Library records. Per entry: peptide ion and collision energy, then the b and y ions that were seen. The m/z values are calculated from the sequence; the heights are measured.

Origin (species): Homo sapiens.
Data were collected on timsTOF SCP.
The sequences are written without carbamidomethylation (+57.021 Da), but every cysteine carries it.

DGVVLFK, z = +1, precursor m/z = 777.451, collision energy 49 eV
pico 272.124 intens. 0.60 (b3)
pico 294.181 intens. 0.99 (y2)
pico 371.193 intens. 1.00 (b4)
pico 407.265 intens. 0.97 (y3)
pico 484.277 intens. 0.43 (b5)
pico 506.334 intens. 0.46 (y4)
pico 631.345 intens. 0.65 (b6)
pico 662.424 intens. 0.90 (y6)

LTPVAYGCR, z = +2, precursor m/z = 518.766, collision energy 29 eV
pico 555.234 intens. 0.96 (y4)
pico 626.271 intens. 1.00 (y5)
pico 725.340 intens. 1.00 (y6)
pico 822.393 intens. 0.99 (y7)
pico 862.413 intens. 0.78 (b8)
pico 923.440 intens. 0.86 (y8)

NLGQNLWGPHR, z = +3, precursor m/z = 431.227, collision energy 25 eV
pico 228.134 intens. 0.07 (b2)
pico 383.211 intens. 0.90 (y6++)
pico 409.231 intens. 0.33 (y3)
pico 466.252 intens. 1.00 (y4)
pico 504.262 intens. 0.59 (y8++)
pico 640.341 intens. 0.33 (b6)
pico 652.331 intens. 0.65 (y5)
pico 765.415 intens. 0.25 (y6)
pico 879.458 intens. 0.35 (y7)

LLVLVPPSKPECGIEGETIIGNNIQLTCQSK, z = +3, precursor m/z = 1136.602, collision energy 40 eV
pico 439.328 intens. 1.00 (b4)
pico 522.234 intens. 0.54 (y4)
pico 538.396 intens. 0.58 (b5)
pico 623.282 intens. 0.70 (y5)
pico 688.354 intens. 0.88 (y12++)
pico 816.955 intens. 0.47 (b15++)
pico 947.629 intens. 0.84 (b9)
pico 1017.053 intens. 0.67 (b19++)
pico 1262.616 intens. 0.25 (y11)
pico 1375.700 intens. 0.38 (y12)
pico 1485.239 intens. 0.57 (y27++)

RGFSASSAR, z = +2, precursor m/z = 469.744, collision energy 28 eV
pico 519.267 intens. 0.83 (b5)
pico 606.299 intens. 0.56 (b6)
pico 693.331 intens. 0.75 (b7)
pico 764.369 intens. 0.78 (b8)
pico 782.379 intens. 1.00 (y8)

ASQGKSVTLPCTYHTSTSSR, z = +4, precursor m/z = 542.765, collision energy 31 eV
pico 287.135 intens. 0.33 (b3)
pico 344.156 intens. 0.60 (b4)
pico 388.188 intens. 0.68 (y7++)
pico 450.231 intens. 0.66 (y4)
pico 472.251 intens. 0.71 (b5)
pico 520.244 intens. 0.43 (y9++)
pico 537.263 intens. 0.19 (y5)
pico 559.283 intens. 0.33 (b6)
pico 600.259 intens. 0.66 (y10++)
pico 638.310 intens. 0.36 (y6)
pico 648.786 intens. 1.00 (y11++)
pico 658.352 intens. 0.23 (b7)
pico 697.343 intens. 0.17 (b13++)
pico 705.328 intens. 0.24 (y12++)
pico 759.400 intens. 0.44 (b8)
pico 775.369 intens. 0.53 (y7)
pico 848.902 intens. 0.35 (y15++)
pico 872.484 intens. 0.23 (b9)
pico 938.433 intens. 0.16 (y8)
pico 1039.480 intens. 0.05 (y9)
pico 1199.511 intens. 0.27 (y10)
pico 1296.564 intens. 0.35 (y11)

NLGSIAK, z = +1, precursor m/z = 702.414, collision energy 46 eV
pico 218.150 intens. 0.40 (y2)
pico 228.134 intens. 0.49 (b2)
pico 285.156 intens. 0.46 (b3)
pico 331.234 intens. 0.45 (y3)
pico 372.188 intens. 1.00 (b4)
pico 418.266 intens. 0.58 (y4)
pico 475.287 intens. 0.76 (y5)
pico 588.372 intens. 0.42 (y6)

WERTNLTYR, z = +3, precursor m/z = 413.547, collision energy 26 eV
pico 287.143 intens. 0.89 (b4++)
pico 338.182 intens. 0.57 (y2)
pico 400.706 intens. 0.49 (b6++)
pico 439.230 intens. 0.68 (y3)
pico 472.230 intens. 0.49 (b3)
pico 526.778 intens. 0.77 (y8++)
pico 532.762 intens. 0.49 (b8++)
pico 552.314 intens. 0.60 (y4)
pico 573.278 intens. 0.50 (b4)
pico 666.357 intens. 0.45 (y5)
pico 687.321 intens. 1.00 (b5)
pico 800.405 intens. 0.41 (b6)

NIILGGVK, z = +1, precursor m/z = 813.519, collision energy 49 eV
pico 228.134 intens. 0.40 (b2)
pico 303.203 intens. 0.35 (y3)
pico 341.218 intens. 0.59 (b3)
pico 360.224 intens. 1.00 (y4)
pico 454.302 intens. 0.29 (b4)
pico 473.308 intens. 0.61 (y5)
pico 511.324 intens. 0.28 (b5)
pico 568.345 intens. 0.11 (b6)
pico 586.392 intens. 0.70 (y6)
pico 667.414 intens. 0.33 (b7)
pico 699.476 intens. 0.27 (y7)

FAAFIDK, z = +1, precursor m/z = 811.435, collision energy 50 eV
pico 219.113 intens. 0.39 (b2)
pico 262.140 intens. 0.27 (y2)
pico 290.150 intens. 1.00 (b3)
pico 375.224 intens. 0.48 (y3)
pico 437.218 intens. 0.34 (b4)
pico 522.292 intens. 0.54 (y4)
pico 550.302 intens. 0.48 (b5)
pico 593.329 intens. 0.70 (y5)
pico 664.366 intens. 0.32 (y6)
pico 665.329 intens. 0.32 (b6)

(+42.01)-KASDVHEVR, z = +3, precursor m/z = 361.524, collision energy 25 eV
pico 270.648 intens. 0.73 (y4++)
pico 274.187 intens. 0.94 (y2)
pico 320.182 intens. 0.26 (y5++)
pico 329.182 intens. 0.25 (b3)
pico 377.696 intens. 0.69 (y6++)
pico 403.230 intens. 0.25 (y3)
pico 444.209 intens. 0.36 (b4)
pico 540.289 intens. 1.00 (y4)
pico 639.357 intens. 0.59 (y5)
pico 754.384 intens. 0.32 (y6)